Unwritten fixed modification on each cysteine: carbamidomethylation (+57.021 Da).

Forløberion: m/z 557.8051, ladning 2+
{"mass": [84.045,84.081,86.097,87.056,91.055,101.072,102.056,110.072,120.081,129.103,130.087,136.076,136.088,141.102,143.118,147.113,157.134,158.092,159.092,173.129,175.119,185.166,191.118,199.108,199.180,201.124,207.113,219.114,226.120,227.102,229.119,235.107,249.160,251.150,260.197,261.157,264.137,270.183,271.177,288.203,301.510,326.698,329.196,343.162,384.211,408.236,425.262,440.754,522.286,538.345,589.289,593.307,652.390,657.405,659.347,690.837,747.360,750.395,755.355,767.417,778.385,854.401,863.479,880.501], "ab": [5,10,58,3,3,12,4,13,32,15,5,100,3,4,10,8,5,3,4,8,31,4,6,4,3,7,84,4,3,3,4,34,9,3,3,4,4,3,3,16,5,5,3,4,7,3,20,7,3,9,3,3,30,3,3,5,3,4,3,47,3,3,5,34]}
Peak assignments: 175.119: y1 +R, 288.203: y2 +I, 425.262: y3 +H, 538.345: y4 +L, 652.390: y5 +N, 326.698: y5^2+, 767.417: y6 +D, 384.211: y6^2+, 880.501: y7 +L, 440.754: y7^2+, 522.286: y8^2+ +Y, 235.107: b2 +AY, 158.092: y1-NH3, 271.177: y2-NH3, 408.236: y3-NH3, 750.395: y6-NH3, 863.479: y7-NH3, 207.113: a2, 201.124: int LD-CO, 229.119: int LD, 251.150: int LH, 343.162: int LDN, 86.097: immonium L/I, 87.056: immonium N, 110.072: immonium H, 136.076: immonium Y
Best hit: AYLDNLHIR
Chance of being right: 0.99
Mass error: +2.3 ppm | Order taken from the database: none

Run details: The sample is from Streptomyces peucetius subsp. caesius. The sample was digested using trypsin. Fragmentation: HCD; instrument: Q Exactive HF.